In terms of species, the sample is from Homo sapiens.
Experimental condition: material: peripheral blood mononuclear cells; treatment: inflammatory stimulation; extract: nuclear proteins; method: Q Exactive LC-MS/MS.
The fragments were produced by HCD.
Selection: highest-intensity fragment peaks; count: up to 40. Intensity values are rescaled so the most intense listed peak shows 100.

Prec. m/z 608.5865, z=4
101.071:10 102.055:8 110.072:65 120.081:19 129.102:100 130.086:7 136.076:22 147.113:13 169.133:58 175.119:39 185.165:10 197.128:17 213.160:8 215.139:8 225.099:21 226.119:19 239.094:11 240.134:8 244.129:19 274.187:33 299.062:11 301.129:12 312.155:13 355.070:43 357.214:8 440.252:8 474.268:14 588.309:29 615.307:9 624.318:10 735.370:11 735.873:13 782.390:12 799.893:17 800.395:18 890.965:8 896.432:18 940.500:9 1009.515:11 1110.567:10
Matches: {"PVDKIVLQKYHTINGHNAEVR": 0.99}
Calculated mass: 2430.3132 Da | Precursor mass error: +1.5 ppm | Explained intensity: 58% | Bonds covered: 12 of 20
Annotated peaks: {"110.072": "imm H", "169.133": "a2", "175.119": "y1", "274.187": "y2", "588.309": "y5", "136.076": "imm Y", "244.129": "int(DK)", "896.432": "y8", "197.128": "b2", "474.268": "y4", "312.155": "b3", "782.390": "y7", "301.129": "int(YH)", "1009.515": "y9", "185.165": "int(IV-CO)", "1110.567": "y10", "101.071": "imm Q", "624.318": "y11^2+", "615.307": "y11-H2O^2+", "213.160": "int(IV)", "215.139": "int(TI)", "102.055": "imm E", "440.252": "b4", "357.214": "int(DKI)"}